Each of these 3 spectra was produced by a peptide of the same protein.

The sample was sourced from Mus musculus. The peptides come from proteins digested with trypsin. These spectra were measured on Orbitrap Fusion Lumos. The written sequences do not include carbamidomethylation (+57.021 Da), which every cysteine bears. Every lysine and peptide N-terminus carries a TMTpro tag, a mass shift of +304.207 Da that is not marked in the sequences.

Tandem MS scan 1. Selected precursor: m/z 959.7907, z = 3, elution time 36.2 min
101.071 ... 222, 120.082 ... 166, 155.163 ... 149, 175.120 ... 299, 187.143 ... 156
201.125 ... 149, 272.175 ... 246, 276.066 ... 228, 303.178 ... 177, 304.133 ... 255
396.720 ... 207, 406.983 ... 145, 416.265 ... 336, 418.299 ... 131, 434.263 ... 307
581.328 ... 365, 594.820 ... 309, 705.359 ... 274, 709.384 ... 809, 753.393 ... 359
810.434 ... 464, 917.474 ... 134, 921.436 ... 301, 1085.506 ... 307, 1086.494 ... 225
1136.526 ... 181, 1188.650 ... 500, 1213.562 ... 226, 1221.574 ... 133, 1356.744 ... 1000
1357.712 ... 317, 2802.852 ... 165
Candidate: EFQTCDQVTLNTSQSESSDLAGR
P(correct): 0.99
Peak identities:
101.071  Q immonium
120.082  F immonium
175.120  y1
201.125  VT internal
276.066  CD internal
303.178  y3
416.265  y4
434.263  b1
581.328  b2
705.359  y7
709.384  b3
810.434  b4
921.436  y9
1085.506  b6
1136.526  y11
1213.562  b7

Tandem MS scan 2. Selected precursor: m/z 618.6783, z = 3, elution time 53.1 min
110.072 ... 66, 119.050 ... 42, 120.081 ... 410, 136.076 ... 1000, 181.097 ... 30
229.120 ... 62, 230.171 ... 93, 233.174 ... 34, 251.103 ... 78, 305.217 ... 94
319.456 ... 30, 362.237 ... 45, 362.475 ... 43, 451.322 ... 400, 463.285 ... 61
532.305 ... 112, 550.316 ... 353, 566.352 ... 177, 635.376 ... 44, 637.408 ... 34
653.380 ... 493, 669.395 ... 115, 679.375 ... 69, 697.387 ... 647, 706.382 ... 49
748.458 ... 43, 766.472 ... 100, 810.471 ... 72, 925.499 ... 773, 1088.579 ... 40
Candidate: GTSFLDYLSDK
P(correct): 0.99
Peak identities:
120.081  F immonium
136.076  Y immonium
229.120  LD internal
305.217  tag ion
362.237  b1
451.322  y1
463.285  b2
532.305  b3-H2O
550.316  b3
566.352  y2
635.376  y3-H2O
653.380  y3
669.395  a4
679.375  b4-H2O
697.387  b4
748.458  y4-H2O
766.472  y4
810.471  b5
925.499  b6

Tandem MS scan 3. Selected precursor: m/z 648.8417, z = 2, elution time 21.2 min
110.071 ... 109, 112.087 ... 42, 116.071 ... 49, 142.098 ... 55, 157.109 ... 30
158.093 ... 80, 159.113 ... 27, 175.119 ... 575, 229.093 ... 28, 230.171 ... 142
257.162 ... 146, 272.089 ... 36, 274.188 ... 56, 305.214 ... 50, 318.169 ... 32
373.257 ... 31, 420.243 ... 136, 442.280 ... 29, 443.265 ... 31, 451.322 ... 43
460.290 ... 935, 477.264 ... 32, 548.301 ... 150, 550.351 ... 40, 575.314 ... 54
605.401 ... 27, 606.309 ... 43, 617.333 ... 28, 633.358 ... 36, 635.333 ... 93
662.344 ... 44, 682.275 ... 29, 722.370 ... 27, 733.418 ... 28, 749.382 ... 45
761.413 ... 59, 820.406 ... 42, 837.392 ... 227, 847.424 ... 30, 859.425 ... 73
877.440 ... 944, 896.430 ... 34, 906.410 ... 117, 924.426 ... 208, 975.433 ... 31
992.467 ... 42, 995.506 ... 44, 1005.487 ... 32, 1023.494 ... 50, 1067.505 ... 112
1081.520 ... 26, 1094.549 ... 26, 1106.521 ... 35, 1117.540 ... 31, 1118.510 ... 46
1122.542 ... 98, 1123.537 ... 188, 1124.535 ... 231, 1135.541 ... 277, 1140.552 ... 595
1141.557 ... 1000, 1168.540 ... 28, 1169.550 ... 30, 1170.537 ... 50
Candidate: DGASSDSVVR
P(correct): 0.99
Peak identities:
112.087  R-NH3 immonium
157.109  y1-H2O
158.093  y1-NH3
175.119  y1
257.162  y2-NH3
274.188  y2
305.214  tag ion
373.257  y3
420.243  b1
442.280  y4-H2O
443.265  y4-NH3
460.290  y4
477.264  b2
548.301  b3
575.314  y5
635.333  b4
662.344  y6
722.370  b5
749.382  y7
837.392  b6
859.425  y9-H2O
877.440  y9
896.430  a7
906.410  b7-H2O
924.426  b7
995.506  a8
1005.487  b8-H2O
1023.494  b8

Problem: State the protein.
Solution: Bridge-like lipid transfer protein family member 3B (Bltp3b, A2RSJ4).

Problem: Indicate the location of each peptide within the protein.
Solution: EFQTCDQVTLNTSQSESSDLAGR (740-762), GTSFLDYLSDK (959-969), DGASSDSVVR (1371-1380).

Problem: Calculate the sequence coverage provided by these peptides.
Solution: 3%, that is 44 of 1457 residues.